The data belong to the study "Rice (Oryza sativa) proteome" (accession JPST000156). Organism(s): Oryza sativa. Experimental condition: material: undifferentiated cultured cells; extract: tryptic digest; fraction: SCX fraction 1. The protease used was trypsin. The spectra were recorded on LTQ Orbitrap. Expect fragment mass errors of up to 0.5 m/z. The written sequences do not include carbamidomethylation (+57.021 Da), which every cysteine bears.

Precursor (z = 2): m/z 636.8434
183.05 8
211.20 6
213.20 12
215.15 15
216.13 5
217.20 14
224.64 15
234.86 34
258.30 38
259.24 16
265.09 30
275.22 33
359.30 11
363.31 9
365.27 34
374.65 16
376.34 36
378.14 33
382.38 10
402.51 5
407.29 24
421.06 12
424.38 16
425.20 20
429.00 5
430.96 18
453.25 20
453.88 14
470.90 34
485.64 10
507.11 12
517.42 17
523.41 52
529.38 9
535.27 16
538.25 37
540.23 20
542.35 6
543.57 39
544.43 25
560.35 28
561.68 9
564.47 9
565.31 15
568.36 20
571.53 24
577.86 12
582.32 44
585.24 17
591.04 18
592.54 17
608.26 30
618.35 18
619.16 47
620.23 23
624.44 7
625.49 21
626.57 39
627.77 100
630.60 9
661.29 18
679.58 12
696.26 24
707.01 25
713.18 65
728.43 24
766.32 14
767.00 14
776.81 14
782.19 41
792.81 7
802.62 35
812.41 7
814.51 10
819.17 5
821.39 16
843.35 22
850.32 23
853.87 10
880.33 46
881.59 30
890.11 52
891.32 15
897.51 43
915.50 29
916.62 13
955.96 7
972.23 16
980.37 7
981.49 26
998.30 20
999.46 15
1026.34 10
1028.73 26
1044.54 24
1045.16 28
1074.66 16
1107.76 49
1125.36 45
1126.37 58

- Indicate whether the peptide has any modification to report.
  No, none to report.

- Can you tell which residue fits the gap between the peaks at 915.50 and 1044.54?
  Difference 129.04, in line with glutamate (E) (residue mass 129.04).

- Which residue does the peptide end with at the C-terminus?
  Lysine, i.e. K.

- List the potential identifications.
  LDEINQALTQK
ID confidence: high, 99%
Runners-up: none found

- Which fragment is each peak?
  211.20 b2-18 | 275.22 y2 | 376.34 y3 | 453.25 b4-18 | 542.35 y5-18 | 560.35 y5 | 568.36 b5-17 | 585.24 b5 | 627.77 precursor-18^2 | 696.26 b6-17 | 766.32 b7-18 | 802.62 y7 | 897.51 b8 | 915.50 y8 | 916.62 y8+i | 980.37 b9-18 | 981.49 b9-17 | 1044.54 y9

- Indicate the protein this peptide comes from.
  Nuclear matrix constituent protein 1a (NMCP1A, Q0DY81), residues 71 to 81; it is shared, with other genes numbering 1.

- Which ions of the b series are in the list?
  b5 and b8.

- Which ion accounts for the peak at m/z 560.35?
  That peak, m/z 560.35, is y5: the last 5 residues (ALTQK), charge 1+.

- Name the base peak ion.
  m/z 627.77, ion precursor-18^2, the whole peptide after loss of water.